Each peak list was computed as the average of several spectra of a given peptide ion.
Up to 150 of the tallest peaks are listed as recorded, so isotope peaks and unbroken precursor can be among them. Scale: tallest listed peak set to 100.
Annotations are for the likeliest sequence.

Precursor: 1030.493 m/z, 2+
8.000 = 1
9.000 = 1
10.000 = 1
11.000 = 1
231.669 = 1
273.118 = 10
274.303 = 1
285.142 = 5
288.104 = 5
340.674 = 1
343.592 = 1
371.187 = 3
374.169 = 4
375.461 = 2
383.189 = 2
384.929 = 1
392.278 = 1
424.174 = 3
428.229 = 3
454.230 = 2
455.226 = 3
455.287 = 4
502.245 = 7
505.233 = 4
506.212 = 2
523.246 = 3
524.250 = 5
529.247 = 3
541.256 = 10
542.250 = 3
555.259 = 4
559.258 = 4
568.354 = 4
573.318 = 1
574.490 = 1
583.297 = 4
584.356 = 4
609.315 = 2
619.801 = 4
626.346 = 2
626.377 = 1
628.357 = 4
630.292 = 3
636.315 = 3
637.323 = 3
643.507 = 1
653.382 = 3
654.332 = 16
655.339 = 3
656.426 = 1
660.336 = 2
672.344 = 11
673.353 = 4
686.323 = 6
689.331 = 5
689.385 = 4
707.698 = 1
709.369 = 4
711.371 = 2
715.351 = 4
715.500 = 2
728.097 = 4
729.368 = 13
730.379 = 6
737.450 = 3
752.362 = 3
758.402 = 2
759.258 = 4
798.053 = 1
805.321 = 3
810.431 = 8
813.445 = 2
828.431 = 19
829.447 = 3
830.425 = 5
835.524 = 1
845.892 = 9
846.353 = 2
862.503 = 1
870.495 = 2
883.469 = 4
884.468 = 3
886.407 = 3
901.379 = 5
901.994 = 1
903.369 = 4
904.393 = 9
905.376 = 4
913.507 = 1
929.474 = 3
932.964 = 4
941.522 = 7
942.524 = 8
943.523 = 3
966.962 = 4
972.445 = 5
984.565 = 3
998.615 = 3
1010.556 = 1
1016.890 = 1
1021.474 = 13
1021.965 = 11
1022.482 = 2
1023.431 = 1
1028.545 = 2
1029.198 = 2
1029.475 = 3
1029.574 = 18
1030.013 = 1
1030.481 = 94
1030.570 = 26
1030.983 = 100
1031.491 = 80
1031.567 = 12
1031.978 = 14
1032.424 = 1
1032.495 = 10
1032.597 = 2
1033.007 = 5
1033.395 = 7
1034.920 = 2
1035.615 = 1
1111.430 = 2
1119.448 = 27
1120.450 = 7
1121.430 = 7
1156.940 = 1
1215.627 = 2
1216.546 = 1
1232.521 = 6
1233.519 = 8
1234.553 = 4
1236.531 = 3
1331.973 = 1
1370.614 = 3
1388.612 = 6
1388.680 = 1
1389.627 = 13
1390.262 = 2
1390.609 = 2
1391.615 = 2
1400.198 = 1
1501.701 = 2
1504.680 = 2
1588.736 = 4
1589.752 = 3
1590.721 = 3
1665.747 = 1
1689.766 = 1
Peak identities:
m/z 686.323: y5
m/z 846.353: y6
m/z 903.369: y7
m/z 1032.424: y8
m/z 1119.448: y9
m/z 1232.521: y10
m/z 1388.612: y12
m/z 1501.701: y13
m/z 1588.736: y14
m/z 1689.766: y15
m/z 371.187: b4
m/z 559.258: b6
m/z 672.344: b7
m/z 729.368: b8
m/z 828.431: b9
m/z 941.522: b10
m/z 1028.545: b11
m/z 1370.614: y12-H2O
m/z 886.407: y16-NH3 2+
m/z 454.230: b5-H2O
m/z 541.256: b6-H2O
m/z 654.332: b7-H2O
m/z 711.371: b8-H2O
m/z 810.431: b9-H2O
m/z 1010.556: b11-H2O
m/z 1021.474: precursor-H2O 2+
m/z 1030.481: precursor 2+
m/z 542.250: b6-H2O M+1
m/z 655.339: b7-H2O M+1
m/z 673.353: b7 M+1
m/z 730.379: b8 M+1
m/z 829.447: b9 M+1
m/z 942.524: b10 M+1
m/z 943.523: b10 M+2
m/z 1021.965: precursor-H2O 2+ M+1
m/z 1022.482: precursor-H2O 2+ M+2
m/z 1030.983: precursor 2+ M+1
m/z 1031.491: precursor 2+ M+2
m/z 1031.978: precursor 2+ M+3
m/z 1120.450: y9 M+1
m/z 1233.519: y10 M+1
m/z 1589.752: y14 M+1
Peptide matches:
* EAAVTSLGVISEGC(cam)C(cam)EHLK - high
Modifications: carbamidomethylation on C14 and carbamidomethylation on C15
Elemental formula: C85H142N24O31S2
Explained intensity: 60%
Backbone bonds with an ion: 11 of 18

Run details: The sample was obtained from Zea mays. Method used for fragmentation: CID.